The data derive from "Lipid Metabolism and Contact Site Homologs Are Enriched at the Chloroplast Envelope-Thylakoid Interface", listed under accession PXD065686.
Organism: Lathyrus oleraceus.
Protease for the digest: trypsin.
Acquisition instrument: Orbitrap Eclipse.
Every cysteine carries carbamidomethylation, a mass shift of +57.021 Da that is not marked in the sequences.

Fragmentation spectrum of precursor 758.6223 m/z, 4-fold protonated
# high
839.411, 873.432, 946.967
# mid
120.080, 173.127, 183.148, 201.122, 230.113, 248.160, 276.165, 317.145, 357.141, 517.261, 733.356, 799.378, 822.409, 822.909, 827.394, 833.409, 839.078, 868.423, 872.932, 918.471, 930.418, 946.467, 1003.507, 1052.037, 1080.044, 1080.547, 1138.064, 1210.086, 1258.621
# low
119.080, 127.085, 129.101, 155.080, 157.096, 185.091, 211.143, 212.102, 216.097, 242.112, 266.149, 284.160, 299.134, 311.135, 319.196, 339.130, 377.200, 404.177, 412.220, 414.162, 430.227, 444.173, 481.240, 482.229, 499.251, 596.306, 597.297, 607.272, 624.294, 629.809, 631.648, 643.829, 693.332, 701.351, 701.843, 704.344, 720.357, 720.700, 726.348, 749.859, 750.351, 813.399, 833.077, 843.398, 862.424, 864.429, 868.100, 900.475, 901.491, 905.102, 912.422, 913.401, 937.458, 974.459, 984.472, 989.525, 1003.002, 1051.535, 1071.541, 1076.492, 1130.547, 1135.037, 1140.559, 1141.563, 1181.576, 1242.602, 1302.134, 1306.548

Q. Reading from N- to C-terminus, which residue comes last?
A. The residue is lysine (K).

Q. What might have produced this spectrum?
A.
1) LSTQSPGSDGPLFTELDRPN[Deamidated]GKPCVETK [very high, 98%]

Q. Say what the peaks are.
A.
mz,ion
248.160,y2+
377.200,y3+
733.356,y6+
918.471,y8+
1130.547,y10+
643.829,y11++
701.351,y12++
822.409,y14++
872.932,y15++
946.467,y16++
1003.002,y17++
1051.535,y18++
1080.044,y19++
720.357,y19+++
839.078,y23+++
201.122,b2+
430.227,b4+
517.261,b5+
930.418,b10+
1140.559,b12+
129.101,y1-H2O+
813.399,y14-H2O++
864.429,y15-NH3++
937.458,y16-H2O++
1071.541,y19-NH3++
284.160,b3-H2O+
412.220,b4-H2O+
499.251,b5-H2O+
596.306,b6-H2O+
597.297,b6-NH3+
913.401,b10-NH3+
1141.563,b22-NH3++
173.127,a2+
242.112,SPG internal
299.134,STQ-H2O internal
317.145,STQ internal
357.141,PGSD internal
404.177,STQS internal
414.162,PGSDG internal
120.080,imm F
822.909,y14++ M+1
873.432,y15++ M+1

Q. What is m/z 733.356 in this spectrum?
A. The peak at m/z 733.356 comes from y6+, that is, the last 6 residues (PCVETK), charge 1+.

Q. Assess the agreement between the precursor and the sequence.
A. The error is -0.1 ppm relative to the theoretical m/z of 758.6224.

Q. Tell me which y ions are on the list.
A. y2, y3, y6, y8, y10, y11, y12, y14, y15, y16, y17, y18, y19 and y23.

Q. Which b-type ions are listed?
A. b2, b4, b5, b10 and b12.